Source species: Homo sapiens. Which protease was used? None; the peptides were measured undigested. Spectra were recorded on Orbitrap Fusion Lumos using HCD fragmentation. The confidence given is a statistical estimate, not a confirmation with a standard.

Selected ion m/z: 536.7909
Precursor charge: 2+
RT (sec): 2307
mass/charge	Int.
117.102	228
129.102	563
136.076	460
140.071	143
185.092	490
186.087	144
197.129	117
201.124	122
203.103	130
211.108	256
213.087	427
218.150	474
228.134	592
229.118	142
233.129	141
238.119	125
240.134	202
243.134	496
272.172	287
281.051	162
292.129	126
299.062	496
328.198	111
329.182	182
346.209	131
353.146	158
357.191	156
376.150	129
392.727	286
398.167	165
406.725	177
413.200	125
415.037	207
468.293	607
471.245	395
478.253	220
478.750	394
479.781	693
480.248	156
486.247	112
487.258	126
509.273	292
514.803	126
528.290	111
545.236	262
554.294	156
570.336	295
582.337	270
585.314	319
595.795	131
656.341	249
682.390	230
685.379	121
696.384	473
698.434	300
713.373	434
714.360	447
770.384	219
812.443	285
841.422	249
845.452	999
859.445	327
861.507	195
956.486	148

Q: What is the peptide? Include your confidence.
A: VQYKGHVEI
ID confidence: high
Runners-up: -

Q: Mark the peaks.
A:
554.294,y5+
682.390,y6+
845.452,y7+
487.258,y8++
228.134,b2+
713.373,b6+
357.191,b6++
812.443,b7+
406.725,b7++
471.245,b8++
243.134,y2-H2O+
240.134,y4-H2O++
956.486,y8-NH3+
478.253,y8-H2O++
478.750,y8-NH3++
211.108,b2-NH3+
685.379,a6+
486.247,internal YKGH
136.076,imm Y
Probable co-eluting peptide: DPYNNPVPR (2+, m/z 536.27): b2+ 213.087, y2+ 272.172, b3+ 376.150, y4+ 468.293, y5+ 582.337, y6+ 696.384, y7+ 859.445